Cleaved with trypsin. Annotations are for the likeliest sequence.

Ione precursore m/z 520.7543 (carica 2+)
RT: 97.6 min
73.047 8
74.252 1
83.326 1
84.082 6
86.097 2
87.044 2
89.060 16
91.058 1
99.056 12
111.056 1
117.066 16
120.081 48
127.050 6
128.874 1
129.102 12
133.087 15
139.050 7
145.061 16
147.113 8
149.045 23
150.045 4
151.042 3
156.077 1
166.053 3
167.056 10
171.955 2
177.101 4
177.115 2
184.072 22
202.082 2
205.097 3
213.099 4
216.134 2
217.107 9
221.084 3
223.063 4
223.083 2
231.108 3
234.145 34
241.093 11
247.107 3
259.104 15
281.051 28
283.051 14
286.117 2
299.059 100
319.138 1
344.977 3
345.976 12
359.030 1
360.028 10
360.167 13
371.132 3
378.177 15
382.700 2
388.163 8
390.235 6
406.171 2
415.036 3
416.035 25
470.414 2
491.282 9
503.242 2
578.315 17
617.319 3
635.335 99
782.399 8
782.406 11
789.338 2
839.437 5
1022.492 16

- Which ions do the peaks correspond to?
  147.113: y1 +K
234.145: y2 +S
390.235: y4 +GV
491.282: y5 +T
578.315: y6 +S
635.335: y7 +G
782.406: y8 +F
839.437: y9 +G
145.061: b2 +GS
202.082: b3 +G
259.104: b4 +G
406.171: b5 +F
129.102: y1-H2O
216.134: y2-H2O
617.319: y7-H2O
382.700: y8-H2O++
127.050: b2-H2O
184.072: b3-H2O
241.093: b4-H2O
388.163: b5-H2O
117.066: a2
231.108: a4
378.177: a5
177.101: GF-CO internal
205.097: GF internal
319.138: GGFG internal
84.082: immonium K-NH3
120.081: immonium F

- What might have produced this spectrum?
  1. GSGGFGSTGVSK (0.99)

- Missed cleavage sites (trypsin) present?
  It has none.

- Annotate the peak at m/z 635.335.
  What appears at m/z 635.335 is y7, namely the last 7 residues (GSTGVSK), charge 1+.